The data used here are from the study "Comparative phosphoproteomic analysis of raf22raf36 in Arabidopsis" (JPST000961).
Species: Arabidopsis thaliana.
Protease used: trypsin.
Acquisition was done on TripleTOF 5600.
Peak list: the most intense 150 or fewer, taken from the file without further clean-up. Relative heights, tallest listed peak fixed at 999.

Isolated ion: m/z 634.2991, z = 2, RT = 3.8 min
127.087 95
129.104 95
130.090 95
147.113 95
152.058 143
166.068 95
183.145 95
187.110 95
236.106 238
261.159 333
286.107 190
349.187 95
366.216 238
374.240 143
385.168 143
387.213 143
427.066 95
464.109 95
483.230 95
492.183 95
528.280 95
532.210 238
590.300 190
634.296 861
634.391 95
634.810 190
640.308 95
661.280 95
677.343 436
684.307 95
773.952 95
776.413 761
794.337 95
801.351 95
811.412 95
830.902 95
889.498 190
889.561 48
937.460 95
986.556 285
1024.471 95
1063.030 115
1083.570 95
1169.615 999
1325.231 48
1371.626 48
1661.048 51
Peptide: NS[+79.9663]PIVSSEINK
Est. probability: 99%
Formula: C50H87N14O22P; Error: -1.6 ppm; Explained intensity: 39%; Measured neutral mass: 1266.584 Da
Fragment ions:
- 147.113: y(1)
- 261.159: y(2)
- 374.240: y(3)
- 492.183: b(4)
- 528.280: y(10)-H3PO4(2+)
- 634.296: prec(2+)
- 677.343: y(6)
- 776.413: y(7)
- 889.498: y(8)
- 986.556: y(9)